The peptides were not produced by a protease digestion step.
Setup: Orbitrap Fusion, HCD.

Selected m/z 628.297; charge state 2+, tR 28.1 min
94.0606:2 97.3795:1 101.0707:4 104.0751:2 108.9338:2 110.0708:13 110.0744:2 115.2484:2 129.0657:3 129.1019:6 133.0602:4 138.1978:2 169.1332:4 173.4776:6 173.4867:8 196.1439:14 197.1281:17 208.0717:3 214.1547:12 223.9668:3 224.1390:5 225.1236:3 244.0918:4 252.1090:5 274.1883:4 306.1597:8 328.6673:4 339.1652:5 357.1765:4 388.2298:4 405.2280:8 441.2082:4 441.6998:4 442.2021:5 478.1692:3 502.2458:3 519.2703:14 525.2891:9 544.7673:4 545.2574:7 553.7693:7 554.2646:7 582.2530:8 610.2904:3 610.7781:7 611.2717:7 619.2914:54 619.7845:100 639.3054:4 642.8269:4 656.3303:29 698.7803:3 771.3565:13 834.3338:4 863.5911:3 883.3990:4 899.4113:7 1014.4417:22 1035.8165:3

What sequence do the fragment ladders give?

The uncharged mass of the precursor at m/z 628.297 (2+) is 1254.579 Da.

The y series goes from the C-terminus, and its starting value is water plus a proton (19.018):
y2 306.1597: +287.1419 = a gap consistent with M + R, or T + W
y3 405.2280: +99.0683 = V
y4 519.2703: +114.0423 = N
y5 656.3303: +137.0600 = H
y6 771.3565: +115.0262 = D
y7 899.4113: +128.0548 = Q
y8 1014.4417: +115.0304 = D
From the last y ion to the intact peptide (MH+): 241.15 = a gap consistent with L/I + Q

These singly charged ions give only part of the sequence: <241.15>DQDHNV<287.1419>.

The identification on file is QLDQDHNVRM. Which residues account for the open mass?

- QL: calculated 241.143, observed 241.15
- RM: calculated 287.142, observed 287.1419
Calculated mass 1254.578 Da; observed 1254.579 Da.

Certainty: 0.99
Annotation:
a1 101.0707
Imm-H 110.0708
a2 214.1547
b2-H2O 224.1390
b2-NH3 225.1236
internal DQ 244.0918
internal HN 252.1090
y2 306.1597
y5²⁺ 328.6673
b3-H2O 339.1652
b3 357.1765
y3 405.2280
y7-H2O²⁺ 441.2082
y7-NH3²⁺ 441.6998
y4-NH3 502.2458
y4 519.2703
b9-H2O²⁺ 544.7673
b9-NH3²⁺ 545.2574
b9²⁺ 553.7693
b5-H2O 582.2530
parent-H2O²⁺ 619.2914
parent-NH3²⁺ 619.7845
y5-NH3 639.3054
y5 656.3303
y6 771.3565
b7-NH3 834.3338
y7 899.4113
y8 1014.4417